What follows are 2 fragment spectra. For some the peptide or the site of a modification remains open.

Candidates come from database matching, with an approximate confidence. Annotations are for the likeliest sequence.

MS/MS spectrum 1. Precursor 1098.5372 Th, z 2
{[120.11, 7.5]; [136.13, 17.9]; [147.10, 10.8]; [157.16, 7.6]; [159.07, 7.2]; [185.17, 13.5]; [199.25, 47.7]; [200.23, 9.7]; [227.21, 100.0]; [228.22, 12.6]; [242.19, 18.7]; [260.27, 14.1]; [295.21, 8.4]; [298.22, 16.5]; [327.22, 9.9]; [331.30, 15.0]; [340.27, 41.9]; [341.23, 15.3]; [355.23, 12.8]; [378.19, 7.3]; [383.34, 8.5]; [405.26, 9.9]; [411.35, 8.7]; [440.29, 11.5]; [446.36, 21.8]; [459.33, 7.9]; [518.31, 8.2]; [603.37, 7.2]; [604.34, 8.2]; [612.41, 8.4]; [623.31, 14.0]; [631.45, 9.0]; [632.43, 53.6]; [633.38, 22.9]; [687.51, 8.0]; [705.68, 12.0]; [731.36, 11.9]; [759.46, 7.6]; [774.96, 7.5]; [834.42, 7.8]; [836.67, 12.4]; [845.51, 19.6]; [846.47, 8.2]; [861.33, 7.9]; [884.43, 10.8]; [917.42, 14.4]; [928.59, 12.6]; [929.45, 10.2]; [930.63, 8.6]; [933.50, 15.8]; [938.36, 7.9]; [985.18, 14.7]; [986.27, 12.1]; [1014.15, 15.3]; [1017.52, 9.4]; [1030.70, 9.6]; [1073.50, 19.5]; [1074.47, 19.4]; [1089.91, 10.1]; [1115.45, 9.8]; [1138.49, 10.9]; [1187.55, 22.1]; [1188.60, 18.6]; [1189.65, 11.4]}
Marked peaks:
  147.10 y1 +K
  260.27 y2 +L
  331.30 y3 +A
  446.36 y4 +D
  632.43 y5 +W
  731.36 y6 +V
  845.51 y7 +N
  1073.50 y8 +C[+125.0477]
  1187.55 y9 +N
  928.59 y15^2
  985.18 y16^2 +L
  227.21 b2 +LL
  340.27 b3 +L
  411.35 b4 +A
  631.45 b6 +GY
  242.19 y2-H2O
  199.25 a2
  383.34 a4
  440.29 a5
  603.37 a6
  120.11 F immonium
  136.13 Y immonium
  159.07 W immonium
  633.38 y5 13C
  846.47 y7 13C
  1188.60 y9 13C
Peptide call: LLLAGYDDFNC[+125.0477]NVWDALK at M+1 (strong, 85%)

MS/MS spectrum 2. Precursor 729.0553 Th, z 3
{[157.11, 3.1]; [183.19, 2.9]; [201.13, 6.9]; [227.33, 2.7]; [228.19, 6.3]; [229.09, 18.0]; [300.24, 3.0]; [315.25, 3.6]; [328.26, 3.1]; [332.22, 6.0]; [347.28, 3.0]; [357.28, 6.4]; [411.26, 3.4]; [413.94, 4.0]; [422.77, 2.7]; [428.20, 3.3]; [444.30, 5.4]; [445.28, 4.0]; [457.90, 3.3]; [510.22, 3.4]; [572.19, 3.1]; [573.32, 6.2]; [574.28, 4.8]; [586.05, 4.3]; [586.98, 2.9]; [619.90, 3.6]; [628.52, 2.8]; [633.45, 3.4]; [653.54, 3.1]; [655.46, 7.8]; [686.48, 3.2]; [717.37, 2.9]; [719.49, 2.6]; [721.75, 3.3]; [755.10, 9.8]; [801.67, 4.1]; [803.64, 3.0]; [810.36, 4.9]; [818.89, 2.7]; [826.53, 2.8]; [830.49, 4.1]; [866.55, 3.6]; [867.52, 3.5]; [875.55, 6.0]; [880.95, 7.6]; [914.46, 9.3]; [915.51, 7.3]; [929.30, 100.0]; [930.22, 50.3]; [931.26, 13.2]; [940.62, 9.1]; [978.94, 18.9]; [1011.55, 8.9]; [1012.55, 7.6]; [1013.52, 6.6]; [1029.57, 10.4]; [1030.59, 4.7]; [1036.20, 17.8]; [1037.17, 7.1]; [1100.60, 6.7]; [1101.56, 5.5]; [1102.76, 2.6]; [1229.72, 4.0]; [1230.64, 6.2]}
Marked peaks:
  444.30 y4
  573.32 y5 +E
  686.48 y6 +L
  914.46 y7 +C[+125.0477]
  628.52 y10^2 +DLL
  978.94 y16^2
  1036.20 y17^2 +D
  229.09 b2 +ID
  328.26 b3 +V
  157.11 y1-H2O
  201.13 a2
  300.24 a3
  929.30 y15^2 or b8
Peptide call: IDVPANRYDLLC[+125.0477]LEGLVR at M+1 (moderate, 80%); alternatively IDVPAN[+0.9840]RYDLLC[+125.0477]LEGLVR (very weak, 10%)

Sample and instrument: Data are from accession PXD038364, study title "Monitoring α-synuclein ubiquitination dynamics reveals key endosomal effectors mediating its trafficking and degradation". Organism: Homo sapiens. The study asks how newly ubiquitinated alpha-synuclein is trafficked and degraded, using a fluorescence complementation assay in living cells. Alpha-synuclein immunoprecipitates from HEK293 cells co-expressing alpha-synuclein with wild-type or conjugation-deficient (deltaGG) ubiquitin were analysed by label-free LC-MS/MS to find interacting proteins and ubiquitin chain types. Anti-alpha-synuclein immunoprecipitation, on-bead reduction, iodoacetamide alkylation, SMART Digest trypsin at 70°C; nanoLC on 50 cm EasySpray column, 60 min gradient; Orbitrap Fusion Lumos or Q Exactive, HCD with ion trap MS2, label-free MaxQuant quantification. The sample: method: HCD, ion trap MS2, MaxQuant peak list partition of pooled runs; content: spectra pooled from all runs. Proteins were digested with trypsin. Fragments were measured at unit resolution, so match them within 0.5 m/z.